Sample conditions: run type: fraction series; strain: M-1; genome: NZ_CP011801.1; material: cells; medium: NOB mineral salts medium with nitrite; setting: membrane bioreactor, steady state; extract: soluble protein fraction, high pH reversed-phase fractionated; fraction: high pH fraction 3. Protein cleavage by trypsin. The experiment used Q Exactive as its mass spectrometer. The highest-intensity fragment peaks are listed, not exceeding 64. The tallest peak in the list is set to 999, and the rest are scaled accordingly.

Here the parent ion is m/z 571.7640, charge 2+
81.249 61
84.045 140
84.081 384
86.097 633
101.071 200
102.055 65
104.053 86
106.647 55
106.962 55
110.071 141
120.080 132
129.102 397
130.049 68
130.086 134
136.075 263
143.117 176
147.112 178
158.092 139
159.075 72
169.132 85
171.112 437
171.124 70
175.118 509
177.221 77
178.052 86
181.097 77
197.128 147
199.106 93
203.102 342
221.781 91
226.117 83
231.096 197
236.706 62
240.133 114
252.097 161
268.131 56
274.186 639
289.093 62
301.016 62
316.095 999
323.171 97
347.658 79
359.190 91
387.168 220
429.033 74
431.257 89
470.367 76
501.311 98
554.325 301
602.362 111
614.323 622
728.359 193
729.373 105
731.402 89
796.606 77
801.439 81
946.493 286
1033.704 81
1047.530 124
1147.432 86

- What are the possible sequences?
  (-17.03)-QGM(+15.99)VNPQDVR (99%)

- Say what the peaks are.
  84.045: a1, 101.071: Q immonium, 104.053: M immonium, 158.092: y1-NH3, 175.118: y1, 252.097: b3-CH4SO, 274.186: y2, 316.095: b3, 614.323: y5, 728.359: y6

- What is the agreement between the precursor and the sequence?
  With a calculated m/z of 571.7666, the error comes to -4.5 ppm.

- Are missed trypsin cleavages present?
  None present.

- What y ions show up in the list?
  y1, y2, y5 and y6.